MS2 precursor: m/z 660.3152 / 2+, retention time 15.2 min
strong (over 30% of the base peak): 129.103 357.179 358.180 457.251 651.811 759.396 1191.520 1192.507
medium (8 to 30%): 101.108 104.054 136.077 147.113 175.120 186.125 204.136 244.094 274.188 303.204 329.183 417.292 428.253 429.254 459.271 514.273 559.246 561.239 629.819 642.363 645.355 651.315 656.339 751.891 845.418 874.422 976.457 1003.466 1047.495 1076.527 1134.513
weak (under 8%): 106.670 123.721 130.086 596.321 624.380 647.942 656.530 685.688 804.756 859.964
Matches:
* KGMEDNWNAVR (prob. 99%)
Calculated mass: 1318.6088 Da; Error: +5.3 ppm; Intensity explained: 39%; Measured neutral mass: 1318.616 Da; Order taken from the database: N8-A9
Peaks accounted for: 1191.520 y10, 651.811 p-NH3^2+, 759.396 y6, 175.120 y1, 1003.466 y8, 1134.513 y9, 874.422 y7, 459.271 y4, 645.355 y5, 561.239 b5, 651.315 p-H2O^2+, 186.125 b2, 104.054 imm. M, 101.108 a1, 559.246 y9-NH3^2+, 274.188 y2

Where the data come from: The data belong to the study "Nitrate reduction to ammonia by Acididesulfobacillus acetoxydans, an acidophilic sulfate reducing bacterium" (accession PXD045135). Source species: Acididesulfobacillus acetoxydans. Sample conditions: strain: DSM 29876; material: cells; medium: anoxic basal medium with glycerol and yeast extract; time: mid-exponential phase; treatment: nitrate as electron acceptor (20 mM nitrate). Protease used: trypsin. These are HCD spectra acquired on Orbitrap Exploris 480.